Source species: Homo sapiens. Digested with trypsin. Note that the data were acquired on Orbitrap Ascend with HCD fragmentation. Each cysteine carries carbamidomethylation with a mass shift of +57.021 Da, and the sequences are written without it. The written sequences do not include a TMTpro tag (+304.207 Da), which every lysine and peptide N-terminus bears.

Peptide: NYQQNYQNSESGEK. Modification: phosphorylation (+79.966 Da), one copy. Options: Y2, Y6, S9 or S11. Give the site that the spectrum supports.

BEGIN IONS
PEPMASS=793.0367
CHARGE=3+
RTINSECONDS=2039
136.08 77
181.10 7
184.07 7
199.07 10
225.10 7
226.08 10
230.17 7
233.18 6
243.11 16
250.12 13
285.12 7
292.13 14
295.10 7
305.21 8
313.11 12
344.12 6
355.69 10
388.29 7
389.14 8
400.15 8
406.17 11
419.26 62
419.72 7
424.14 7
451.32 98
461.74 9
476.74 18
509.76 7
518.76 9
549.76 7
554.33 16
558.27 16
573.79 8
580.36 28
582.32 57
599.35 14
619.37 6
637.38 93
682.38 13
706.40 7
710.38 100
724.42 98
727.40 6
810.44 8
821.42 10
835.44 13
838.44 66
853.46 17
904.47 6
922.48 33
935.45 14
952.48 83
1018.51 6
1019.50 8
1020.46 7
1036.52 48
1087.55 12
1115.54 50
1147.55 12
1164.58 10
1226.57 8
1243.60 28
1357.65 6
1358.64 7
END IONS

Site: S9. Peptide: NYQQNYQNS(ph)ESGEK. The observation of y4 at 724.42 and y5 at 853.46 is consistent with S9 and inconsistent with S11. Evidence: y6 at 1020.46, b6 at 1115.54 and b7 at 1243.60. Fits S9. Does not fit Y6. b3 at 710.38, b4 at 838.44 and b5 at 952.48 can be explained by S9 but not by Y2.

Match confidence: near certain, 99%
Identified fragments:
710.38  b3
724.42  y4
451.32  y1
637.38  y3
952.48  b5
136.08  Y immonium
838.44  b4
419.26  b1
582.32  b2
1115.54  b6
1036.52  y7-H3PO4
922.48  y6-H3PO4
1243.60  b7
580.36  y2
853.46  y5
554.33  a2
243.11  int. QN
935.45  b5-NH3
292.13  int. YQ
682.38  a3
835.44  y5-H2O
1087.55  a6
406.17  int. QNY
1164.58  y8-H3PO4
821.42  b4-NH3
518.76  y7-H3PO4++
461.74  y6-H3PO4++
1226.57  b7-NH3
810.44  a4
305.21  cleaved tag
706.40  y4-H2O
1020.46  y6
1358.64  b8 isotope
1357.65  b8
619.37  y3-H2O